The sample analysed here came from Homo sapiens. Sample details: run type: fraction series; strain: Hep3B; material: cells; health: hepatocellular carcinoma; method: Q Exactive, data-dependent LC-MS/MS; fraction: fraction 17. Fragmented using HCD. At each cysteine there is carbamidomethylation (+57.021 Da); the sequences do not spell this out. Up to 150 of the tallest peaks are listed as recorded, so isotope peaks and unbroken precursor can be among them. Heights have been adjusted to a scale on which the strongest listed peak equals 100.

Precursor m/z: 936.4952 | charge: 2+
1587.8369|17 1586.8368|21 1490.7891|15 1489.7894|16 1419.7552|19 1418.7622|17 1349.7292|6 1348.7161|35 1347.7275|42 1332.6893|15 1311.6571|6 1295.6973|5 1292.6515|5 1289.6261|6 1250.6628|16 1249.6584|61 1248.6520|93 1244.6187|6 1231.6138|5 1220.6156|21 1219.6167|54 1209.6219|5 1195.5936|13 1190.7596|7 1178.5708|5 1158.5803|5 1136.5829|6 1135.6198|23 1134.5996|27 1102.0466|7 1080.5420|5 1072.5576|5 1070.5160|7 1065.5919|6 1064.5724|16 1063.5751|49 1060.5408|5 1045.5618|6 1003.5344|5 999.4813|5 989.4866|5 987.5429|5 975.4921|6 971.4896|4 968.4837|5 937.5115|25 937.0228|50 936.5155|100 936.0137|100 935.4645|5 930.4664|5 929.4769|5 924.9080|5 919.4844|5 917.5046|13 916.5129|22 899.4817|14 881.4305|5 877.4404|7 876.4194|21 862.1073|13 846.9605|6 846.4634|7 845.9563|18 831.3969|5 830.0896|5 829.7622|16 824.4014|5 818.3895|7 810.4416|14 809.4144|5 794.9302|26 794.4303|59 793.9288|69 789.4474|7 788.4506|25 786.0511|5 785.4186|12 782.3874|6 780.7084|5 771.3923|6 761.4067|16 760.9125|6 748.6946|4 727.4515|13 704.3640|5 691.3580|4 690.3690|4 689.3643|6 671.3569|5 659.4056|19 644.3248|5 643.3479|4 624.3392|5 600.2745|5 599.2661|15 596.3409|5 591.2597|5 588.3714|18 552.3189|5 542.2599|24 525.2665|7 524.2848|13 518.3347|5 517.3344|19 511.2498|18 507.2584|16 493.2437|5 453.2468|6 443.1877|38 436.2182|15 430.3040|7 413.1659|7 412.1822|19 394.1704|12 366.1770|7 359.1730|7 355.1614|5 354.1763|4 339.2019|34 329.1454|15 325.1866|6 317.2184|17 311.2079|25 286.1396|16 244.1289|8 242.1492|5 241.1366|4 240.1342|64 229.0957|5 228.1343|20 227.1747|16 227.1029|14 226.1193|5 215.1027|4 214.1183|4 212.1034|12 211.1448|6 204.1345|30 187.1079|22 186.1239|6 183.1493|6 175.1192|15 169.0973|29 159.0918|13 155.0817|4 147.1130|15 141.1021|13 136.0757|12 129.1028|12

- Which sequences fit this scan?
  1. GDIPAAVNAFQEAASLLGK (secure)

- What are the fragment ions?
  129.1028 → y1-H2O
141.1021 → int. PA-CO
147.1130 → y1
169.0973 → int. PA
183.1493 → int. IP-CO
186.1239 → y2-H2O
187.1079 → y2-NH3
204.1345 → y2
211.1448 → int. IP
214.1183 → int. VN
227.1747 → int. LL
240.1342 → int. PAA
241.1366 → int. PAA isotope
242.1492 → int. AAV
286.1396 → b3
317.2184 → y3
329.1454 → int. QEA
339.2019 → int. PAAV
430.3040 → y4
436.2182 → b5-H2O
453.2468 → int. PAAVN
507.2584 → b6-H2O
517.3344 → y5
518.3347 → y5 isotope
524.2848 → int. PAAVNA
525.2665 → b6
588.3714 → y6
596.3409 → a7
624.3392 → b7
659.4056 → y7
785.4186 → y16-NH3++
788.4506 → y8
789.4474 → y8 isotope
793.9288 → y16++
794.4303 → y16++ isotope
794.9302 → y16++ 2nd isotope
809.4144 → b9
899.4817 → y9-NH3
916.5129 → y9
1045.5618 → y10-H2O
1063.5751 → y10
1064.5724 → y10 isotope
1248.6520 → y12
1249.6584 → y12 isotope
1250.6628 → y12 2nd isotope
1347.7275 → y13
1418.7622 → y14
1419.7552 → y14 isotope
1489.7894 → y15
1490.7891 → y15 isotope
1586.8368 → y16
1587.8369 → y16 isotope

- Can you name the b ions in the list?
  b3, b6, b7 and b9.

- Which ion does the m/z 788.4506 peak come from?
  The signal at m/z 788.4506 corresponds to y8, namely the last 8 residues (EAASLLGK), charge 1+.

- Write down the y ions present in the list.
  y1, y2, y3, y4, y5, y6, y7, y8, y9, y10, y12, y13, y14, y15 and y16.

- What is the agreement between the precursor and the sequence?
  The m/z calculates to 936.4967, so the error is -1.6 ppm.